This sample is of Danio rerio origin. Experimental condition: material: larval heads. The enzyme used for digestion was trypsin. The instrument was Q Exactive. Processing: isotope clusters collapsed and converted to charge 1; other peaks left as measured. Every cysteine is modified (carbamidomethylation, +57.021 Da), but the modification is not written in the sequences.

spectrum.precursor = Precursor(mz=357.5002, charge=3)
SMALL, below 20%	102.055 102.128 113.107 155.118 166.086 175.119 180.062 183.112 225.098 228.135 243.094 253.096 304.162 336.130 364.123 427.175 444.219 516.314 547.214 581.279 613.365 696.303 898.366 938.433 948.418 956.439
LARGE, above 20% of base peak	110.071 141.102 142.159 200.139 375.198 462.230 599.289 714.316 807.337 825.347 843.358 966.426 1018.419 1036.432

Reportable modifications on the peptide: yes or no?
No modifications to list.

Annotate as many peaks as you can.
175.119 y1 +R | 304.162 y2 +E | 375.198 y3 +A | 462.230 y4 +S | 599.289 y5 +H | 714.316 y6 +D | 843.358 y7 +E | 956.439 y8 +I | 228.135 b2 +NI | 444.219 y4-H2O | 581.279 y5-H2O | 825.347 y7-H2O | 938.433 y8-H2O | 200.139 a2 | 225.098 internal HS | 102.055 imm E | 110.071 imm H

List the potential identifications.
NIEDHSAER, probability 99%

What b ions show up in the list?
b2.

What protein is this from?
Vitellogenin 6 precursor (vtg6, A0A8M1NG90), residues 932 to 940 (shared; other genes: 5).

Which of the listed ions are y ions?
y1, y2, y3, y4, y5, y6, y7 and y8.